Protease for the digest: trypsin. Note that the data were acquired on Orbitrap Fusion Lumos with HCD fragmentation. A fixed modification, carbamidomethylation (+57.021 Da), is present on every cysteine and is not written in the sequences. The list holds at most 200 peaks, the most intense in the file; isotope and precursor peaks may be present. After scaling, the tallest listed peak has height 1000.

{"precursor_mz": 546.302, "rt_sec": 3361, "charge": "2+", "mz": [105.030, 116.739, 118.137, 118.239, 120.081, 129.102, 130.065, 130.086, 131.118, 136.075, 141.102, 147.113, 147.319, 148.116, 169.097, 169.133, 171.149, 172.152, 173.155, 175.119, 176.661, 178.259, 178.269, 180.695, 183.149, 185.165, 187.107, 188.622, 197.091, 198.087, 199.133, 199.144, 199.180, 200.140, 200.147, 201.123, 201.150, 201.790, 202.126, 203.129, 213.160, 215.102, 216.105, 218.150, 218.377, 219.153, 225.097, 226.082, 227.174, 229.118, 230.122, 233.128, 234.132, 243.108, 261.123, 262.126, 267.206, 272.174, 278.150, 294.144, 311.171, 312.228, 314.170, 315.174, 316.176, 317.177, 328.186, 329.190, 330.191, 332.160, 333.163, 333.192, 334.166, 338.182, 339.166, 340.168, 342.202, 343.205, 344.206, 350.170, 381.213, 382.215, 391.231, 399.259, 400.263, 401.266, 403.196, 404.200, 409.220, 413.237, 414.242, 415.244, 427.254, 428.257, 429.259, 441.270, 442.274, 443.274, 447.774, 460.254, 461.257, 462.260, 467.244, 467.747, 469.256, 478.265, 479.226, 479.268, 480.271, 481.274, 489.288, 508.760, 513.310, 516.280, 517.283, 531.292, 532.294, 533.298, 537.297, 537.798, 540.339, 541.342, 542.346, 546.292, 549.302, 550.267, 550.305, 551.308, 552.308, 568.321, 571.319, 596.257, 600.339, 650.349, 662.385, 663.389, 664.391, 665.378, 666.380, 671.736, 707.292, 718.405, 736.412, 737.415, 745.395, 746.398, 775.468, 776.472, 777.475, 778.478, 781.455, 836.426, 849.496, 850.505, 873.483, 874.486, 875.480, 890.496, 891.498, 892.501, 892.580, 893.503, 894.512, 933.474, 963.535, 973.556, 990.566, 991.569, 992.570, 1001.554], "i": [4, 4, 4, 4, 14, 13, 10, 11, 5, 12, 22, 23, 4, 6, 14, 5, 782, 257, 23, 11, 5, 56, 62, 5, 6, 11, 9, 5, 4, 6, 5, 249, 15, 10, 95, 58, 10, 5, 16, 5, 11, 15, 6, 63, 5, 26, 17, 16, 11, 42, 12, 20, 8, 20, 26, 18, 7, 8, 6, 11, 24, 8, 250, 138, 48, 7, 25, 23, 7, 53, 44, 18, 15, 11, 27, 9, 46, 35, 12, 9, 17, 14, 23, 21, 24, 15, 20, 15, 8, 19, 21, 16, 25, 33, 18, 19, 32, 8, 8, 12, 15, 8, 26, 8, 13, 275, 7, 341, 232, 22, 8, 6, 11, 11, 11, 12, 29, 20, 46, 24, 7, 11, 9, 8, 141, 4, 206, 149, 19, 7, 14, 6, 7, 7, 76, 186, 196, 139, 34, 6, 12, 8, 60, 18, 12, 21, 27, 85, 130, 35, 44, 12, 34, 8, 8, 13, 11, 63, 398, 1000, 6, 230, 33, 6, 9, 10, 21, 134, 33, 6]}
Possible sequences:
1) QNIAPVFFR, probability 90%
PTMs: none | Chemical formula: C52H78N14O12 | Bonds covered: 7 of 8 | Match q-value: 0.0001 | Protein match: 3-hydroxyisobutyryl-CoA hydrolase (HIBCH, A0A8I5R046) | Order not fixed by the main ion series: none
Fragment assignments:
- y5, 665.38
- y6, 736.41
- parent-H2O(2+), 537.30
- y5 iso1, 666.38
- y7, 849.50
- b3-NH3, 339.17
- parent-H2O(2+) iso1, 537.80
- b2, 243.11
- y5(2+), 333.19
- y6 iso1, 737.42
- b2-H2O, 225.10
- b2-NH3, 226.08
- F immonium, 120.08
- y3, 469.26
- b3-H2O, 338.18
- y1, 175.12
- y8, 963.54
- b3-NH3 iso1, 340.17
- y7 iso1, 850.51
- b4-H2O, 409.22
- y4, 568.32
Looks chimeric with: VVDLLAPYAK (2+), giving y1 147.11, b2 199.14, y2 218.15, b3 314.17, y3 381.21, b4 427.25, y4 478.27, b5 540.34, y5 549.30, y6 662.39, y7 775.47, y8 890.50